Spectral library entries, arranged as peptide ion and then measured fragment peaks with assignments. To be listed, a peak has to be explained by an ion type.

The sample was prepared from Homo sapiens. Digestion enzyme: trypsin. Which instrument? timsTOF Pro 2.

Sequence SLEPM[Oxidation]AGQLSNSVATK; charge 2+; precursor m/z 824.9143
'330.163','0.019' [b3+]
'645.300','0.013' [b6+]
'702.318','0.014' [b7+]
'706.387','0.014' [y7+]
'724.851','0.059' [y14++]
'781.395','0.020' [y15++]
'819.457','0.038' [y8+]
'943.460','0.019' [b9+]
'1004.532','0.040' [y10+]
'1075.580','0.021' [y11+]
'1255.669','0.115' [y13-CH4SO+]
'1302.653','0.038' [y13-NH3+]
'1319.646','1.000' [y13+]
'1648.827','0.236' [p+]
Probability: 99%